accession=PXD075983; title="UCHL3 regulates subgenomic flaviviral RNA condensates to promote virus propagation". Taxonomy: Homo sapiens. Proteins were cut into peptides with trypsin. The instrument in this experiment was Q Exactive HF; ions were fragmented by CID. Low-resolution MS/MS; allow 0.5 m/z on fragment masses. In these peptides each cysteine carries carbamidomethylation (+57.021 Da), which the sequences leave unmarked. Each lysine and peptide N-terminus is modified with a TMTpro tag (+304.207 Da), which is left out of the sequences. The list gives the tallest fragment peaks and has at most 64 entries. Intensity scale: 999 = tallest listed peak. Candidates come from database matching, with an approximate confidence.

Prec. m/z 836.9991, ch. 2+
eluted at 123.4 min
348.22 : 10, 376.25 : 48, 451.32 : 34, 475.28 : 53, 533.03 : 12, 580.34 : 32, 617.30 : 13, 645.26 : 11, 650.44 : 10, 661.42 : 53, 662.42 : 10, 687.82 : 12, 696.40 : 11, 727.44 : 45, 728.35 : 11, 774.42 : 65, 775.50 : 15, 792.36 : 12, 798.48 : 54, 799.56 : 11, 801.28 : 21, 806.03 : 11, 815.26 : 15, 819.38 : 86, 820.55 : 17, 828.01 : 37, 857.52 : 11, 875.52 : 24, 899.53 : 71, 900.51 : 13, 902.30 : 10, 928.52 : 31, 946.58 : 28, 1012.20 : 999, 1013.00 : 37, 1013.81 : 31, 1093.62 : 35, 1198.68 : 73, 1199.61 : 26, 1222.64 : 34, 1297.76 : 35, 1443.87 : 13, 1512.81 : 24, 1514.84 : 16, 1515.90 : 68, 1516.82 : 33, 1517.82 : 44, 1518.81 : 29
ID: AVWLTAFEK
ID confidence: very high, 99%
PTMs: only the fixed ones
Formula: C68[13C]14H127N13[15N]4O19
Monoisotopic mass: 1671.9845 Da
Error: -0.5 ppm
Intensity explained: 36%
Measured neutral mass: 1671.984 Da
Ions assigned: [(348.22, "a1"), (376.25, "b1"), (451.32, "y1"), (475.28, "b2"), (580.34, "y2"), (661.42, "b3"), (662.42, "b3 iso1"), (727.44, "y3"), (728.35, "y3 iso1"), (774.42, "b4"), (775.50, "b4 iso1"), (798.48, "y4"), (799.56, "y4 iso1"), (828.01, "parent-H2O^2+"), (857.52, "b5-H2O"), (875.52, "b5"), (899.53, "y5"), (900.51, "y5 iso1"), (928.52, "b6-H2O"), (946.58, "b6"), (1093.62, "b7"), (1198.68, "y7"), (1199.61, "y7 iso1"), (1222.64, "b8"), (1297.76, "y8")]